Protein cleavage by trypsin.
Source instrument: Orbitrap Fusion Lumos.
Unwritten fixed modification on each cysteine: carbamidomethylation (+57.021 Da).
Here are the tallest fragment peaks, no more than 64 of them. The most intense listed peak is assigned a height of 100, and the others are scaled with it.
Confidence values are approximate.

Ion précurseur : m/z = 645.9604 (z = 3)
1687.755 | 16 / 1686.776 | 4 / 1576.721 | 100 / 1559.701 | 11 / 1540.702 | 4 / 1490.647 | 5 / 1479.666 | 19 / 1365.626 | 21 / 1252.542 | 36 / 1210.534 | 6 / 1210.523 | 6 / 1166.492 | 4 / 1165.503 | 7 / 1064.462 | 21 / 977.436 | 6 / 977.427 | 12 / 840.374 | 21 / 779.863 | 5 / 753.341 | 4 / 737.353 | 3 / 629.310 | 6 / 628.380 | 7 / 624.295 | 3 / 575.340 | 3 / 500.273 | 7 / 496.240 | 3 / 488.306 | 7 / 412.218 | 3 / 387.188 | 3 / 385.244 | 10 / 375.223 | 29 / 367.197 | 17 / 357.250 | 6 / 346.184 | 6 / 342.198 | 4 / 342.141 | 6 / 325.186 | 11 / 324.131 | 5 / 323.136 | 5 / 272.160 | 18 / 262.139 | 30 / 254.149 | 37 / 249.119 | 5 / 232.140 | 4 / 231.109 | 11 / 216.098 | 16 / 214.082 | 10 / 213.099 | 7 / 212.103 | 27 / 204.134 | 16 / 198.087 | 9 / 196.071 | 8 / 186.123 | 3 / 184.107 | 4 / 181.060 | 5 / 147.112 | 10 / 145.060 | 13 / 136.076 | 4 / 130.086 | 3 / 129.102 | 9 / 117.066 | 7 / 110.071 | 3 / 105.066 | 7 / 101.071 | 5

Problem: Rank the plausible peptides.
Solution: GSSQPNLSTSHSEQEYGK (secure)

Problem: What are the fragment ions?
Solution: 1576.721 y14, 1252.542 y11, 212.103 internal PN, 840.374 y7, 1365.626 y12, 1064.462 y9, 1479.666 y13, 367.197 y3, 204.134 y2, 1687.755 y15-NH3, 216.098 internal SQ, 145.060 b2, 1559.701 y14-NH3, 325.186 internal PNL, 147.112 y1, 214.082 b3-H2O, 198.087 internal SQ-H2O, 129.102 y1-H2O, 1165.503 y10, 117.066 a2, 977.436 y8, 342.141 b4-H2O, 779.863 y14-H2O++, 101.071 imm. Q, 136.076 imm. Y, 753.341 y6, 184.107 internal PN-CO, 1686.776 y15-H2O, 186.123 y2-H2O, 624.295 y5, 496.240 y4, 130.086 y1-NH3, 110.071 imm. H, 412.218 internal PNLS

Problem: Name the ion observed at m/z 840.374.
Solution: The identity of the m/z 840.374 peak is y7: the last 7 residues (SEQEYGK), charge 1+.

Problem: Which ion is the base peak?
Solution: The ion y14 gives the peak at m/z 1576.721; it corresponds to the last 14 residues (PNLSTSHSEQEYGK), charge 1+.

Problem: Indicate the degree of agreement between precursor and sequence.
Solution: Taking 645.9608 as the calculated m/z, the error equals -0.6 ppm.

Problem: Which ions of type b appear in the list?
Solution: b2.